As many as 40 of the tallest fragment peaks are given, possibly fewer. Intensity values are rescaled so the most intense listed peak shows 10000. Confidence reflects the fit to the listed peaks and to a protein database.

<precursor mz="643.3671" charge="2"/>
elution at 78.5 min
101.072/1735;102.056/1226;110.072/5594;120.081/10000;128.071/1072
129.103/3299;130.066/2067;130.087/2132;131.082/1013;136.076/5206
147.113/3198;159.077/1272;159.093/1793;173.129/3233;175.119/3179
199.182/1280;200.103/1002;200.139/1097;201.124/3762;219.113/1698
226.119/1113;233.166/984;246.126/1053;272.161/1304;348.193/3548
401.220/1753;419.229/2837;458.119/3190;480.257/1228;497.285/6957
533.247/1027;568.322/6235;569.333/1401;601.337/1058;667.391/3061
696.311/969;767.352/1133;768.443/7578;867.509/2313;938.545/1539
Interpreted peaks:
175.119,y1 +R
497.285,y5
568.322,y6 +A
667.391,y7 +V
768.443,y8 +T
867.509,y9 +V
938.545,y10 +A
201.124,b2 +SL
348.193,b3 +F
419.229,b4 +A
480.257,y5-NH3
401.220,b4-H2O
601.337,b6-H2O
173.129,a2
219.113,int(FA)
226.119,int(PGA)
272.161,int(AVT)
120.081,immonium F
Possible sequences:
* SLFAVTVAPPGAR (secure, 99%)
Modifications: none | Chemical formula: C59H96N16O16 | Error: +0.5 ppm | Explained intensity: 59% | Cleavages seen: 8 of 12 | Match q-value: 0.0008 | From protein: Heterogeneous nuclear ribonucleoprotein U (HNRNPU, Q00839) | Location: 192-204 | Species: Homo sapiens | Termini: one end was not made by the enzyme | Stretches of unproven order: S1-L2, P9-A12

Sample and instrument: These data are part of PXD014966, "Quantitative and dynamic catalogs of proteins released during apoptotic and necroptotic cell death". The sample under study is from Homo sapiens. The sample: time: 3 h; method: label-free. The digestion used trypsin. Fragmentation by HCD.